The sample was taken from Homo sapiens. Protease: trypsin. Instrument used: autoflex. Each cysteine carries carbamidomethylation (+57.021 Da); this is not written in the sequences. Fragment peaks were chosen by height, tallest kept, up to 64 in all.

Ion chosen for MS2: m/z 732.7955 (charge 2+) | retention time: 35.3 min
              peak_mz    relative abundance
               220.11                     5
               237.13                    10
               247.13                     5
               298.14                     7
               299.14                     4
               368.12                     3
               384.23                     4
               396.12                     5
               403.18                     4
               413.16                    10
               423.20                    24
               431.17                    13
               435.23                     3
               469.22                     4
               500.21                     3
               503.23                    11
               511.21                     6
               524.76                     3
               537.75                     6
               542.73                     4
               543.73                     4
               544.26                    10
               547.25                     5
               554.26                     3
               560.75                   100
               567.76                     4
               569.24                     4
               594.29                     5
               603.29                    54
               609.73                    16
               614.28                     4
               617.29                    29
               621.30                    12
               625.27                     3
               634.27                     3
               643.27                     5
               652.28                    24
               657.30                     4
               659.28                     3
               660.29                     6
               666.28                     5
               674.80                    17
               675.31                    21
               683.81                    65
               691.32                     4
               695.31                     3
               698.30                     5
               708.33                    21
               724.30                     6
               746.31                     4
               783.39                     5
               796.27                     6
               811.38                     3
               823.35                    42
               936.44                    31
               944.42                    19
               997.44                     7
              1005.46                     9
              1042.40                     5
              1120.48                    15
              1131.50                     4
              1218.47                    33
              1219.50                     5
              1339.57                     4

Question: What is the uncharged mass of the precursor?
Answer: With 1.00728 as the proton mass, (m/z − 1.00728) × 2 = 1463.576 Da.

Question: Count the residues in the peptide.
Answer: It has 13 residues.

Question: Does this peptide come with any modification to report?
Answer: Yes. On the peptide: phosphorylation on S10.

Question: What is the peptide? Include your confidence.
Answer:
1) VHGEPTSDLS(+79.97)DID, probability 0.99

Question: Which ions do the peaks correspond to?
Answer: 237.13 = b2, 247.13 = y2, 396.12 = internal DLS(+79.97), 403.18 = b8-H2O++, 423.20 = b4, 431.17 = y4-H3PO4, 503.23 = b10-H3PO4++, 544.26 = y5-H3PO4, 560.75 = b11-H3PO4++, 603.29 = b6-H2O, 609.73 = b11++, 617.29 = b12-H3PO4++, 621.30 = b6, 634.27 = y12-H3PO4++, 659.28 = y6-H3PO4, 666.28 = b12++, 683.81 = p-H3PO4++, 708.33 = b7, 724.30 = p-NH3++, 746.31 = y7-H3PO4, 823.35 = b8, 936.44 = b9, 944.42 = y9-H3PO4, 1005.46 = b10-H3PO4, 1042.40 = y9, 1120.48 = b11-H3PO4, 1218.47 = b11

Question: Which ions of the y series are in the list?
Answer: y2 and y9.

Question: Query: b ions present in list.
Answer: b2, b4, b6, b7, b8, b9, b11 and b12.